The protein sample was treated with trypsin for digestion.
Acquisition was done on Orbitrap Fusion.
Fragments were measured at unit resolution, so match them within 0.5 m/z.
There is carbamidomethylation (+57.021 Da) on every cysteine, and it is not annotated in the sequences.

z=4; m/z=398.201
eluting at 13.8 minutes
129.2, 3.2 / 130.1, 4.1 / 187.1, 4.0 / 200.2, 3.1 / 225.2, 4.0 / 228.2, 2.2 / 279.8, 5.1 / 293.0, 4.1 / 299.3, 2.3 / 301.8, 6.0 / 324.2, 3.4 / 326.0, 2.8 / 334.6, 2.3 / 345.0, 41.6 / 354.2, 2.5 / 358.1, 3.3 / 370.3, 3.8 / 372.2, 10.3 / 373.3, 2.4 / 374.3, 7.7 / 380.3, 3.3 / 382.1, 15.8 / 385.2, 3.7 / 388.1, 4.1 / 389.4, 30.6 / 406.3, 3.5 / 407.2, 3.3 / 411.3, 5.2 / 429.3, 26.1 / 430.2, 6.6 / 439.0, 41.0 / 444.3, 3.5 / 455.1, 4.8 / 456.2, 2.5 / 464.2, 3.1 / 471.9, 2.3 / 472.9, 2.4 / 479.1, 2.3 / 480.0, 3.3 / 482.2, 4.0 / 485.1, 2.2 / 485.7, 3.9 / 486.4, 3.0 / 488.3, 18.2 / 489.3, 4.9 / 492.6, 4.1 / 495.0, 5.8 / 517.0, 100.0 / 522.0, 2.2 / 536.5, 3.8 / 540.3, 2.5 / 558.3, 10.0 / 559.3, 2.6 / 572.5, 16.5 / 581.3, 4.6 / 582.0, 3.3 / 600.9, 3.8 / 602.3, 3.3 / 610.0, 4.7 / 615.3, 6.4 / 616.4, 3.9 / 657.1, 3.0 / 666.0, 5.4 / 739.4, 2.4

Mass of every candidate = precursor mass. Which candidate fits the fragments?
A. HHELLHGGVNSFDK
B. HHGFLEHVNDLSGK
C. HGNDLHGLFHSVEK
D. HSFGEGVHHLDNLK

Option D. Matched b and y fragment ions: 6 for A, 7 for B, 9 for C and 31 for D.

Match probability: 99%
Peak annotations: 129.2 y1-H2O, 225.2 b2, 345.0 y9^3, 354.2 b3-H2O, 372.2 b3, 373.3 b3 isotope, 374.3 y3, 382.1 y10-H2O^3, 429.3 b4, 430.2 b4 isotope, 439.0 y7^2, 488.3 y8^2, 517.0 y9^2, 540.3 b5-H2O, 558.3 b5, 559.3 b5 isotope, 572.5 y10-H2O^2, 581.3 y10^2, 602.3 y5, 615.3 b6, 739.4 y6